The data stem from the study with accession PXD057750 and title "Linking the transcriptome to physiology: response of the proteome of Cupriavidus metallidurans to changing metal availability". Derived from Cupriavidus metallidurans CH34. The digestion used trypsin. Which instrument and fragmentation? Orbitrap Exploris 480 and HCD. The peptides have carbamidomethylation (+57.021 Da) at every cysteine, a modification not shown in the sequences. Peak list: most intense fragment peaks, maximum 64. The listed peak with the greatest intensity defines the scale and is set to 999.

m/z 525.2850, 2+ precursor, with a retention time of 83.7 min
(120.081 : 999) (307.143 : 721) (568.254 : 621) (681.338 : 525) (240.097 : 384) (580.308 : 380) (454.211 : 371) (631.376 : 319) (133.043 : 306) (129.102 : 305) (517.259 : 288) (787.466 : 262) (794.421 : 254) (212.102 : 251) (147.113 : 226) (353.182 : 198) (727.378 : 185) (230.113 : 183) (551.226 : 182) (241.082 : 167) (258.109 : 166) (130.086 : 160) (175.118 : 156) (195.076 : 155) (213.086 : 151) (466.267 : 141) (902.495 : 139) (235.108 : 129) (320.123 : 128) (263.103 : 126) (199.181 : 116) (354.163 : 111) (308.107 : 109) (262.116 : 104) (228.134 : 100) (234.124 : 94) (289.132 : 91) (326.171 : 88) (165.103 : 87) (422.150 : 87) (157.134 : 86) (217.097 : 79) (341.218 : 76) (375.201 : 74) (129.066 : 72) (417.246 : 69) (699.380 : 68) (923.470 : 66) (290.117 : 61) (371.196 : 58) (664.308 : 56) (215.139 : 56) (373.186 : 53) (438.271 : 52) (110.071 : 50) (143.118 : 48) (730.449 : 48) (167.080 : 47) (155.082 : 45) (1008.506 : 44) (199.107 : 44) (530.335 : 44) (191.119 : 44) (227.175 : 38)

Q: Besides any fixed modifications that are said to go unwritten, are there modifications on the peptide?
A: None to report.

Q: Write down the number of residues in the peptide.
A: The peptide has 9 residues.

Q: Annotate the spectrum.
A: y1 175.12 | y3 417.25 | y4 530.34 | y5 631.38 | y6 730.45 | y7 787.47 | y8 902.50 | b2 263.10 | b3 320.12 | a2 235.11 | immonium F 120.08

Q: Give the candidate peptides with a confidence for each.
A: FDGVTLLER (very high, 99%)

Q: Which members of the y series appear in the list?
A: y1, y3, y4, y5, y6, y7 and y8.

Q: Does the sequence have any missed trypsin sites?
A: Count: 0.